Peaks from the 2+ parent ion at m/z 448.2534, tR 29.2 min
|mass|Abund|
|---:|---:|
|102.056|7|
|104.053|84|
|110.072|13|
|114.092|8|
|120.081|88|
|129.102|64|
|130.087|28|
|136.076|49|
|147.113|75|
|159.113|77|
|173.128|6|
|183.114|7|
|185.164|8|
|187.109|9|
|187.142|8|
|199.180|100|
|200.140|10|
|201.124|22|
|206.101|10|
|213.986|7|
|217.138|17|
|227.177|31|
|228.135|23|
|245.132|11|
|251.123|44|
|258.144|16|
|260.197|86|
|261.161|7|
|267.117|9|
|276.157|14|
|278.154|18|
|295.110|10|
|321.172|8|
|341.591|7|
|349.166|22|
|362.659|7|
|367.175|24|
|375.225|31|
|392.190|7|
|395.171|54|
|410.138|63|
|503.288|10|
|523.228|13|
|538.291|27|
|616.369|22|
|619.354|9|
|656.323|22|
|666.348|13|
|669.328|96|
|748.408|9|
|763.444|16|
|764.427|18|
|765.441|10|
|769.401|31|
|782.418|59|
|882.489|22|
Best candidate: ILMYDLK
Confidence in the match: 0.99
Alternative assignments: none close
Elemental formula: C42H70N8O11S | Calculated mass: 894.4885 Da | Mass error: +4.2 ppm | Bonds covered: 6 of 6 | Precursor neutral mass: 894.492 Da
Interpreted peaks: 104.053 (M immonium), 129.102 (y1-H2O), 130.087 (y1-NH3), 136.076 (Y immonium), 147.113 (y1), 199.180 (a2), 217.138 (internal-LM-CO), 227.177 (b2), 245.132 (internal-LM), 260.197 (y2), 267.117 (internal-MY-CO), 295.110 (internal-MY), 375.225 (y3), 410.138 (internal-MYD), 538.291 (y4), 669.328 (y5), 782.418 (y6)

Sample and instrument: Recorded for this sample: organism: Plasmodium falciparum; strain: NF54; extract: streptavidin pull-down of biotinylated proteins; method: nanoLC-MS/MS Orbitrap Exploris 480 DDA positive mode. Peptides were generated by digestion with trypsin. Fragmentation | HCD.